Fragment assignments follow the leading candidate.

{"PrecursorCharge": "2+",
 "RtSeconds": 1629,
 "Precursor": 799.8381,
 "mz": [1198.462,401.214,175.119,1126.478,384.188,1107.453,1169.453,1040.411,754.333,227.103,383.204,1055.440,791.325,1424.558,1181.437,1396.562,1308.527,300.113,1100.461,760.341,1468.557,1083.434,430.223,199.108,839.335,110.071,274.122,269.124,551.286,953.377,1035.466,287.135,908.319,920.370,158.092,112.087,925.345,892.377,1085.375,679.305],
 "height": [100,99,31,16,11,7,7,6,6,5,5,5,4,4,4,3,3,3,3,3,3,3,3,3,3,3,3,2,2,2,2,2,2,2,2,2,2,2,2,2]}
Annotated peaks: y1 175.119 | y3 401.214 | y5 679.305 | y6 839.335 | y7 953.377 | y8 1040.411 | y9 1169.453 | b2 274.122 | b3 430.223 | b6 760.341 | b7 920.370 | b8 1083.434 | b9 1198.462 | b11 1424.558 | y1-NH3 158.092 | y2-NH3 287.135 | y3-H2O 383.204 | y3-NH3 384.188 | y10-NH3 1308.527 | y11-NH3 1468.557 | b9-NH3 1181.437 | a7 892.377 | a8 1055.440 | a11 1396.562 | parent-NH3++ 791.325 | internal-PE-CO 199.108 | internal-PE 227.103 | imm(R-NH3) 112.087
Peptide call: IC[+57.0215]RESNC[+57.0215]YDPER (confidence 99%)
Monoisotopic mass: 1597.6613 Da; Mass error: +0.2 ppm; Observed mass: 1597.662 Da; Order taken from the database: I1-C2, P10-E11

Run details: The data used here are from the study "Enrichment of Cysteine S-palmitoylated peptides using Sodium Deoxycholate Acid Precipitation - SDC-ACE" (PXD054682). Organisms in this study: Acyrthosiphon pisum and Mus musculus. Proteins were digested with trypsin. Fragmented using HCD.